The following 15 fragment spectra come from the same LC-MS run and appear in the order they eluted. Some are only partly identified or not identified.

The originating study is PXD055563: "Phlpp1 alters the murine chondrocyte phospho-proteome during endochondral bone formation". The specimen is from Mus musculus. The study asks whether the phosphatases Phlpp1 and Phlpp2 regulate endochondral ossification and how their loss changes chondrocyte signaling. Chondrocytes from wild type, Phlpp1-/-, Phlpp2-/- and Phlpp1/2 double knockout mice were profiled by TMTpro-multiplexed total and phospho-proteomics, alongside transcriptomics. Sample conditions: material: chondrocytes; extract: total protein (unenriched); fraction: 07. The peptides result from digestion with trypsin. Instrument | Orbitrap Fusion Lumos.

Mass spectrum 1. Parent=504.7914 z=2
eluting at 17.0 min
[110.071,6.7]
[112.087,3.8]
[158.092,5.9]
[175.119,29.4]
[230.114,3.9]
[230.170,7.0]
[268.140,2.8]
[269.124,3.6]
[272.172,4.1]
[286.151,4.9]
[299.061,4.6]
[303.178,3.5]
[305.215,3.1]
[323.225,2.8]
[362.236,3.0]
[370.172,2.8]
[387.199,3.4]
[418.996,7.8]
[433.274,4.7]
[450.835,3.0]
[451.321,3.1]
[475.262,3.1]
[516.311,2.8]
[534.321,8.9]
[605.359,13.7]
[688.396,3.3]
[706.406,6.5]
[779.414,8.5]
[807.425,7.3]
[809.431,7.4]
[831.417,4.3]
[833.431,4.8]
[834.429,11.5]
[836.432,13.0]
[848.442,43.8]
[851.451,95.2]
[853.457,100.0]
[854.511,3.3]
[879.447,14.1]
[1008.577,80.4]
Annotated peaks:
112.087  immonium R-NH3
158.092  y1-NH3
175.119  y1
286.151  y2-NH3
303.178  y2
305.215  intact tag
362.236  b1
387.199  y3-NH3
433.274  b2
475.262  y4
516.311  b3-H2O
534.321  b3
605.359  b4
688.396  b5-H2O
706.406  b5
1008.577  prec
Hits:
1. (+304.21)-GATATQR (confidence 0.90)
Modified residues: a TMTpro tag on the N-terminus; Precursor mass error: -0.2 ppm; From protein: Transmembrane and coiled-coil domain-containing protein 3 (Tmco3, Q8BH01)

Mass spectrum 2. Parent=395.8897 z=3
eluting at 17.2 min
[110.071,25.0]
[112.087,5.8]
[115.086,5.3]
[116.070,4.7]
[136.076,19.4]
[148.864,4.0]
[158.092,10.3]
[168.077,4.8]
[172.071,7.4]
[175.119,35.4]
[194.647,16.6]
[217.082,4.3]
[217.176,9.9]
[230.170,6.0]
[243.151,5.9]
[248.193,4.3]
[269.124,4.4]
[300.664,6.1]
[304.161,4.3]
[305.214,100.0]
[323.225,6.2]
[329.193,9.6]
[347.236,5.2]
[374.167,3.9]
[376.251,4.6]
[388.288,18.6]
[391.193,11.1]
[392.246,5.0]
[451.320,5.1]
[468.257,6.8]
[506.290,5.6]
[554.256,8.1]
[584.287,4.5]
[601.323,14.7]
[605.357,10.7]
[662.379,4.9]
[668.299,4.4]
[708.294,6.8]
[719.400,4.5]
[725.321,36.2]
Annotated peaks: -
Hits: unassigned

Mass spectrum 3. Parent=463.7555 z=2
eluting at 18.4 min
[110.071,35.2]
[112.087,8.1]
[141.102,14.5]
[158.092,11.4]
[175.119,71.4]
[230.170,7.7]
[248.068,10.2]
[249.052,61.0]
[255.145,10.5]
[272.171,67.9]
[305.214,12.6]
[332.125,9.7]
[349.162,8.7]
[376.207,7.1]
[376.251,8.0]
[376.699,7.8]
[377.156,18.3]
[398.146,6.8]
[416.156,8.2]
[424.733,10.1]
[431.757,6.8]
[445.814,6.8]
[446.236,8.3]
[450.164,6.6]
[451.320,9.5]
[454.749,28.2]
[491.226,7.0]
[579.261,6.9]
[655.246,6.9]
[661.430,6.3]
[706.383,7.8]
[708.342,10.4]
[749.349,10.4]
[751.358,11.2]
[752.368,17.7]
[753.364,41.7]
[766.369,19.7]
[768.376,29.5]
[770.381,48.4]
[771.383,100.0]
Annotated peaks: -
Hits: not identified

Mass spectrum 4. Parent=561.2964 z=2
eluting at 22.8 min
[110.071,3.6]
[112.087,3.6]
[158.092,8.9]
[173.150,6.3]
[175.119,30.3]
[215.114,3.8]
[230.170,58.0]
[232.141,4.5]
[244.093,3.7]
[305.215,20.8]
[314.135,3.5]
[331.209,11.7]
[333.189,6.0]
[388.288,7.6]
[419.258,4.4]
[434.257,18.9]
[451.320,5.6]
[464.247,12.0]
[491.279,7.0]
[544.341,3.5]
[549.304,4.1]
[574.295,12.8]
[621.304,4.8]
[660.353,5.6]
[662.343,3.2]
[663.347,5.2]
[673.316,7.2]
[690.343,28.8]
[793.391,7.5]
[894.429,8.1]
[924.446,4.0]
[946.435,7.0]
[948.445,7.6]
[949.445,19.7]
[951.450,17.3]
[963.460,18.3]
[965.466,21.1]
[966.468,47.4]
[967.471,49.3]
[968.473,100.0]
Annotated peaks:
112.087  immonium R-NH3
158.092  y1-NH3
175.119  y1
215.114  y2-NH3
232.141  y2
305.215  intact tag
331.209  y3
419.258  b1
574.295  y5
662.343  b3
Hits:
1. (+304.21)-NENEVGR (confidence 0.90)
Modified residues: a TMTpro tag on the N-terminus; Precursor mass error: -1.3 ppm; From protein: GDP-mannose 4,6 dehydratase (Gmds, Q8K0C9)

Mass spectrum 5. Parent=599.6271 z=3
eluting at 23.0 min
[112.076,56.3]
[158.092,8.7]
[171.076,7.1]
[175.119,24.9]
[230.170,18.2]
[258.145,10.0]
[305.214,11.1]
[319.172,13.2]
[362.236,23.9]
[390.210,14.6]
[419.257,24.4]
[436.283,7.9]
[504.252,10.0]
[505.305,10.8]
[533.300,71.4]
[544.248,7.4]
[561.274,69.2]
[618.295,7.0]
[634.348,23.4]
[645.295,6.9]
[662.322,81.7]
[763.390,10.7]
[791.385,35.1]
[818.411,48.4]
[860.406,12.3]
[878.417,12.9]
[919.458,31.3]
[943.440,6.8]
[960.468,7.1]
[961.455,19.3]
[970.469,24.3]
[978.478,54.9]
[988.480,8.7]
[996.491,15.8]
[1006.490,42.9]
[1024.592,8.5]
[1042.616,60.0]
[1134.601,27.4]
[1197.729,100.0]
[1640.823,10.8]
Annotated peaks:
158.092  y1-NH3
175.119  y1
305.214  intact tag
319.172  y3
419.257  b1
860.406  b6-H2O
878.417  b6
919.458  y8
Hits:
1. (+304.21)-NEGGSEQRVC(+57.02)GGSR (confidence 0.75)
2. something unlisted (confidence 0.25)

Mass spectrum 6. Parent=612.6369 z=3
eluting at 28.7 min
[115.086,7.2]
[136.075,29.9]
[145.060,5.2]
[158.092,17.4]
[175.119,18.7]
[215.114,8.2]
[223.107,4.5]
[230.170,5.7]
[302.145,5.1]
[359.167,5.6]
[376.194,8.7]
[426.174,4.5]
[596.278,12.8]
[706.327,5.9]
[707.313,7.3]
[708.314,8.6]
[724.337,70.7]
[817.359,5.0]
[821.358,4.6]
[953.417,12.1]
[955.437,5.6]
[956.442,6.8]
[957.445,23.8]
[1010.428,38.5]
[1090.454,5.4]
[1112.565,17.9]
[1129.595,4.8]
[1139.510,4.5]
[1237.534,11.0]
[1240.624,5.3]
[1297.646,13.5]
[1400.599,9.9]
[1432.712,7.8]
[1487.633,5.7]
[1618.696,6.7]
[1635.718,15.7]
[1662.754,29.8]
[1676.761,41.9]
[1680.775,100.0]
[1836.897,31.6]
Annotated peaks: -
Hits: unknown

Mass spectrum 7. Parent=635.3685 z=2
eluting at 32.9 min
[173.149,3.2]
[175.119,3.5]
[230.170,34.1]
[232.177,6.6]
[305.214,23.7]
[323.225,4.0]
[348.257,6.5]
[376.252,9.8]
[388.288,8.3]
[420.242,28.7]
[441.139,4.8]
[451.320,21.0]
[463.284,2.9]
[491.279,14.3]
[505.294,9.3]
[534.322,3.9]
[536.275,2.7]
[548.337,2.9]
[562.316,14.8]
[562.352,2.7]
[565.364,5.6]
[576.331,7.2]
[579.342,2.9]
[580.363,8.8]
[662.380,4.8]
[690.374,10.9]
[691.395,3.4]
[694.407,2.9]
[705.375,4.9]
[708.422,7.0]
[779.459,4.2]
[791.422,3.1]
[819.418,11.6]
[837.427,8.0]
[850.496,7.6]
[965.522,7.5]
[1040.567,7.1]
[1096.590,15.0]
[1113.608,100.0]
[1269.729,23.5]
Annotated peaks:
305.214  intact tag
348.257  a1
376.252  b1
451.320  y1
463.284  a2
491.279  b2
534.322  a3
562.316  b3
562.352  y3-NH3
691.395  y4-NH3
708.422  y4
779.459  y5
791.422  a6
819.418  b6
1269.729  prec
Hits:
1. (+304.21)-ADAEAGK(+304.21) (confidence 0.30)
2. something unlisted (confidence 0.70)

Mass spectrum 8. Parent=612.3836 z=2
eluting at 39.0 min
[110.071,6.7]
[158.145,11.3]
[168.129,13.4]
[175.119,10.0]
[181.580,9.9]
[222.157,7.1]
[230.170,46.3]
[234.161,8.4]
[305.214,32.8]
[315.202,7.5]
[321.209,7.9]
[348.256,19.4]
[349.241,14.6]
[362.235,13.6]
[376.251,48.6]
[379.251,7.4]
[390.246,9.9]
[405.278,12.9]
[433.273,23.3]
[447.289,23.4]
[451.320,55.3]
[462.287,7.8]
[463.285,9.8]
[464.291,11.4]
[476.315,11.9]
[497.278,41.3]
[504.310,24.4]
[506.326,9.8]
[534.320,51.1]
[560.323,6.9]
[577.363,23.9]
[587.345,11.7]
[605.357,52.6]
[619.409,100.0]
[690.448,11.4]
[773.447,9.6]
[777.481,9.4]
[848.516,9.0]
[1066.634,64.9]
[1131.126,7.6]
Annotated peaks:
305.214  intact tag
348.256  a1
376.251  b1
447.289  b2
451.320  y1
506.326  a3
534.320  b3
577.363  a4
587.345  b4-H2O
605.357  b4
619.409  y3
690.448  y4
773.447  b6
777.481  y5
848.516  y6
Hits:
1. (+304.21)-AASAPAK(+304.21) (confidence 0.70)
2. something unlisted (confidence 0.30)

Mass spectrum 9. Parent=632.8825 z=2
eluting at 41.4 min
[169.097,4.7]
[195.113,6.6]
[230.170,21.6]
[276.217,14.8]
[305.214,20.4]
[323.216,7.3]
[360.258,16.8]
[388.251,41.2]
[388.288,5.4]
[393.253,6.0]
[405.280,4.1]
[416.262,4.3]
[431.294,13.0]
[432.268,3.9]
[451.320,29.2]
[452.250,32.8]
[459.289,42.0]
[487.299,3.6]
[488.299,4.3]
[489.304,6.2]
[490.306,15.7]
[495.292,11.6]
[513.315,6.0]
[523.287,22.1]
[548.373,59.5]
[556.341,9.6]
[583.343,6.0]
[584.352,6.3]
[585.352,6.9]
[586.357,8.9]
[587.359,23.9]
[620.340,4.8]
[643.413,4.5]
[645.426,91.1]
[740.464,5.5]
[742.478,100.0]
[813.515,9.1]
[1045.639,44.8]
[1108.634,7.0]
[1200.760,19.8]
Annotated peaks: -
Hits: no confident match

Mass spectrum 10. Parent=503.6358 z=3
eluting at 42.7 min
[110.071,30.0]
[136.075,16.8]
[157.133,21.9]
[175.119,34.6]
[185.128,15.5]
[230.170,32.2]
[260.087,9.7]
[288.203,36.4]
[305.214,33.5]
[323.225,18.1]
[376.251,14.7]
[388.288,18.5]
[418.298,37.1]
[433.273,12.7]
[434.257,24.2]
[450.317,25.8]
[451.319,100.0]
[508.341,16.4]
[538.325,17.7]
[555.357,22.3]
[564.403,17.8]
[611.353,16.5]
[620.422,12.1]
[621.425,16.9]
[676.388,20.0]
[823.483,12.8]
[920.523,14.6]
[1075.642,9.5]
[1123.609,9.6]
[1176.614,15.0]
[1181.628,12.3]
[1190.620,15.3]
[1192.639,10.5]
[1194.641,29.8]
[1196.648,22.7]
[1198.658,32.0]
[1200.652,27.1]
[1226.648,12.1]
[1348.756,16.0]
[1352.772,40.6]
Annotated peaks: -
Hits: no confident match

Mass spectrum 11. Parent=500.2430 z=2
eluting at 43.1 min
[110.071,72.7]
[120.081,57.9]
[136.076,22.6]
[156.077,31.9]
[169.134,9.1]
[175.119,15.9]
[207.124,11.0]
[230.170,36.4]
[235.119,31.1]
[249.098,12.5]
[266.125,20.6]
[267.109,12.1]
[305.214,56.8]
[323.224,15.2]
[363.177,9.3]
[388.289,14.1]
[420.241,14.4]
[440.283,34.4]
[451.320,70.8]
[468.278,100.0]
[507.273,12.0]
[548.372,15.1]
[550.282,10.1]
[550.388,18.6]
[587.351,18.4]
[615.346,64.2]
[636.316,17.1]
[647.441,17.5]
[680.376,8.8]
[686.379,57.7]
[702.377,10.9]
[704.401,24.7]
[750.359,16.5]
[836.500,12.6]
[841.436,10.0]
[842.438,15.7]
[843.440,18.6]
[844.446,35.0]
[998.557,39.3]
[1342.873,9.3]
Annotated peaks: -
Hits: not identified

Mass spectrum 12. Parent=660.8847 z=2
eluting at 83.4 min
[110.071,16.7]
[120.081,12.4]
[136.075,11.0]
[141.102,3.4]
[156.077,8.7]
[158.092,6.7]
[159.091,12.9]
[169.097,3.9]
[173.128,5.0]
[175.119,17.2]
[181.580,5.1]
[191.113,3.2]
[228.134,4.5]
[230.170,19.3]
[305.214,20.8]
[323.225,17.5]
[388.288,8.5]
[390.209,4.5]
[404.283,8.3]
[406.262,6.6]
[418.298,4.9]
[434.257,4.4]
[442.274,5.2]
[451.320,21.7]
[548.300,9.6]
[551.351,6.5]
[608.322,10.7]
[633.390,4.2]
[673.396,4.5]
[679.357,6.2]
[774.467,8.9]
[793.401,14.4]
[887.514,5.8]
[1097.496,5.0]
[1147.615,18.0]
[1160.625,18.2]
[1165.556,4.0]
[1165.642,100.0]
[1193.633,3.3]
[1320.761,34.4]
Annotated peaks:
158.092  y1-NH3
175.119  y1
305.214  intact tag
406.262  a1
434.257  b1
548.300  b2
633.390  a3
774.467  b4
887.514  y7
1320.761  prec
Hits:
1. (+304.21)-ENIILQMR (confidence 0.60)
2. something unlisted (confidence 0.40)

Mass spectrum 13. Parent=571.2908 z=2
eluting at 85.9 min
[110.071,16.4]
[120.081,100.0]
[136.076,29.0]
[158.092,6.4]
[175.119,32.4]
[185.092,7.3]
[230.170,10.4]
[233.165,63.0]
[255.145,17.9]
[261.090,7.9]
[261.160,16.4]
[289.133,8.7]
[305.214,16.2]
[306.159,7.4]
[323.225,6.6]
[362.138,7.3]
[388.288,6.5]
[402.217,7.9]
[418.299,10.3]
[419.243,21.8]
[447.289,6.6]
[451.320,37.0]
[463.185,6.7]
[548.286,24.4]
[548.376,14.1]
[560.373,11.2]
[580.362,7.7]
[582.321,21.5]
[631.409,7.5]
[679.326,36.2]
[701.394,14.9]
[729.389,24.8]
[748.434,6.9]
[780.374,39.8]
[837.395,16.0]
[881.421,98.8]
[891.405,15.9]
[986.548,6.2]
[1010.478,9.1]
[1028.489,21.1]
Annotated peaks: -
Hits: unassigned

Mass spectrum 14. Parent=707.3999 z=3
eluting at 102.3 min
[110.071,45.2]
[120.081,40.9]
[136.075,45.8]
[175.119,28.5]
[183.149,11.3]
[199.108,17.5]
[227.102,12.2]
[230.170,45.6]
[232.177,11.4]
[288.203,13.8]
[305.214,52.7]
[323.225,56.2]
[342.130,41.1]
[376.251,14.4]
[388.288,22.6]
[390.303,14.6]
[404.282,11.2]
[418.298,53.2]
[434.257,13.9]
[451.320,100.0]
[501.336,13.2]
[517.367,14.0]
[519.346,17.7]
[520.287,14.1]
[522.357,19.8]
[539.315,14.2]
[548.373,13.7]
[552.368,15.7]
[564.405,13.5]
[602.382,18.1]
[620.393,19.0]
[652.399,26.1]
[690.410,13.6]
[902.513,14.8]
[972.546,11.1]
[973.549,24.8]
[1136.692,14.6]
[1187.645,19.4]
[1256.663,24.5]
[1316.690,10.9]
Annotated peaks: -
Hits: no confident match

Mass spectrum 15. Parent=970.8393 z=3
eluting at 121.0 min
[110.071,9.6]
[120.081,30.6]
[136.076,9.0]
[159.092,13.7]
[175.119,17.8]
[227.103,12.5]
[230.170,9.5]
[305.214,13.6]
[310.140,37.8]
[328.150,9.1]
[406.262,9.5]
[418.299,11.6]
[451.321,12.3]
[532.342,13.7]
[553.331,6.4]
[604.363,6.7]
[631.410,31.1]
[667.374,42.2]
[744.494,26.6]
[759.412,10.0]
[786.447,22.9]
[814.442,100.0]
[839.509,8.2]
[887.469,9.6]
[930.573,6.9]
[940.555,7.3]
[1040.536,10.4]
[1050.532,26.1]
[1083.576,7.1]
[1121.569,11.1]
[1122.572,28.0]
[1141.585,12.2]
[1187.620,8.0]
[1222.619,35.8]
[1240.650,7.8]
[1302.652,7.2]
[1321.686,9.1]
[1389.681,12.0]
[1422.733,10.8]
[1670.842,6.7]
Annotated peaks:
120.081  immonium F
136.076  immonium Y
175.119  y1
227.103  int(PE)
305.214  intact tag
310.140  int(PET-H2O)
328.150  int(PET)
406.262  b1
553.331  b2
667.374  b3
759.412  y6
786.447  a4
814.442  b4
887.469  y7
1040.536  b6
1050.532  y8
1121.569  y9
1122.572  y19++
1141.585  b7
1222.619  y10
1240.650  b8
1321.686  y11
1422.733  y12
1670.842  y14
Hits:
1. (+304.21)-TFNFPETVFTTVTAYQNQQITR (confidence 0.99)
Modified residues: a TMTpro tag on the N-terminus; Precursor mass error: +2.6 ppm; From protein: T-box transcription factor TBX15 (Tbx15, O70306)